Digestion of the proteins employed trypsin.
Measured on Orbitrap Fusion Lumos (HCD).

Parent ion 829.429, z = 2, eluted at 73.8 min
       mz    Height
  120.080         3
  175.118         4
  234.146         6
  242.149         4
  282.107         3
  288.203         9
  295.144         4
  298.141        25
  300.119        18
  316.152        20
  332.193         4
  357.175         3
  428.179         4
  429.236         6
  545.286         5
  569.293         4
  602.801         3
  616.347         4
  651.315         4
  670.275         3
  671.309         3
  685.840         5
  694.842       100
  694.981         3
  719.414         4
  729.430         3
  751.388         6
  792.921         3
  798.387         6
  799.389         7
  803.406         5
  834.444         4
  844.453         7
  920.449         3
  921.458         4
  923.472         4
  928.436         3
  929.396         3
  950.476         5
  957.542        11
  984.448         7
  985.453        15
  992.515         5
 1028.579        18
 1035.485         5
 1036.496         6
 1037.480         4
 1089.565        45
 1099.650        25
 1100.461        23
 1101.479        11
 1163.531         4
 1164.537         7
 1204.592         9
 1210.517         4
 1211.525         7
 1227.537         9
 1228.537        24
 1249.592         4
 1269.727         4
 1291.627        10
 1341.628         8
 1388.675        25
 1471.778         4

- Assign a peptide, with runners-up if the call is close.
  VGIPSDPSADMGALISK [99%]

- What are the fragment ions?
  234.15: y2, 242.15: int(GAL), 282.11: int(PSD-H2O), 300.12: int(PSD), 545.29: y11^2+, 569.29: b6, 602.80: y12^2+, 685.84: y14-H2O^2+, 694.84: y14^2+, 719.41: y7, 751.39: y15^2+, 834.44: y8, 992.52: y10, 1089.57: y11, 1204.59: y12, 1291.63: y13, 1388.68: y14
Likely also present: DSLLQDGEFTM[+15.9949]DLR (2+, m/z 828.39): 175.12: y1, 288.20: y2, 316.15: b3, 429.24: b4, 651.32: y5, 798.39: y6, 984.45: y8, 1227.54: y10